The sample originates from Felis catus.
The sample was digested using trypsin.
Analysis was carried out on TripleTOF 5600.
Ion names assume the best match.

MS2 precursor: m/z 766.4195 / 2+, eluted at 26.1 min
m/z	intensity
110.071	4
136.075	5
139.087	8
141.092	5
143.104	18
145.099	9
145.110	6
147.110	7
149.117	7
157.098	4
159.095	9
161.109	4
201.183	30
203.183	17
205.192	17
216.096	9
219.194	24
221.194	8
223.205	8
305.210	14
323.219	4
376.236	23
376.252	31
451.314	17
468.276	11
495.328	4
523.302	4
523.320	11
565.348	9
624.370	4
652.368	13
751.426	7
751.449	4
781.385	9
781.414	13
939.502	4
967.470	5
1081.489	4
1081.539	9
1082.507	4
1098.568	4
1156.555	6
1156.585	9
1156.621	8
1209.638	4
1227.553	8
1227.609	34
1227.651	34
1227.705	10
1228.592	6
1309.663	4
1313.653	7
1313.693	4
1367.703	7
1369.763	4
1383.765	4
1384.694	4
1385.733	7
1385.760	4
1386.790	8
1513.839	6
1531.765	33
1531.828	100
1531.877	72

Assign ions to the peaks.
159.095  imm(W)
376.252  b1
451.314  y1
495.328  a2
523.320  b2
624.370  a3
652.368  b3
751.449  y3
781.414  b4
967.470  b5
1081.539  b6
1156.585  y6

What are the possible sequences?
[+304.2054]-AFEEWNK[+304.2054] (near certain)

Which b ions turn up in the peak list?
b1, b2, b3, b4, b5 and b6.

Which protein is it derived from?
6-phosphogluconate dehydrogenase, decarboxylating (PGD, A0ABI8A0Y7), residues 219 to 225.

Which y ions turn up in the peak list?
y1, y3 and y6.